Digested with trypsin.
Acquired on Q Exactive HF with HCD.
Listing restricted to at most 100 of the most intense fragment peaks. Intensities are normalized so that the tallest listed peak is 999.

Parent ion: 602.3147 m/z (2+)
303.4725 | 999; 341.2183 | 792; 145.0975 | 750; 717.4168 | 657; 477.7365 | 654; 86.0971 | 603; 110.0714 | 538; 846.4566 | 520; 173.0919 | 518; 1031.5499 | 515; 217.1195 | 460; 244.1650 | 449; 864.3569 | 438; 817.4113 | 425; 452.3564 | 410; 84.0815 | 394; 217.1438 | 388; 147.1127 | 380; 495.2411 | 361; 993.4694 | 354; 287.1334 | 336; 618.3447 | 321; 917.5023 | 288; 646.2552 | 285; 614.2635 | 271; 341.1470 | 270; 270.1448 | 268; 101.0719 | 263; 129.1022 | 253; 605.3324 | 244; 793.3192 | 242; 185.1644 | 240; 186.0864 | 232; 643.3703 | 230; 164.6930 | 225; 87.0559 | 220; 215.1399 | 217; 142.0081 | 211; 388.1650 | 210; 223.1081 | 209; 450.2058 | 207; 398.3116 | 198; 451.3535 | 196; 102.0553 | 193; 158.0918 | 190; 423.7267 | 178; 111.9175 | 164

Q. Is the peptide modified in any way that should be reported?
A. No.

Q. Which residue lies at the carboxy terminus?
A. K = lysine.

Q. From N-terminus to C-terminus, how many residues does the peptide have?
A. 11 amino acid residues.

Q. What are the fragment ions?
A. immonium K-NH3 84.0815, immonium L/I 86.0971, immonium N 87.0559, immonium Q 101.0719, immonium E 102.0553, y1-H2O 129.1022, a2 145.0975, y1 147.1127, b2 173.0919, b3 287.1334, b4-NH3 341.1470, y7(2+) 423.7267, y5 618.3447, y6 717.4168, y7 846.4566, y8 917.5023, y9 1031.5499

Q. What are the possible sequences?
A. TANAEVETQLK
P(correct): 99%
Further peaks fit a co-eluting peptide: SYHEEFAPPK (2+, m/z 602.79): y2 244.1650, y3 341.2183, b6 793.3192, y7 817.4113, b7 864.3569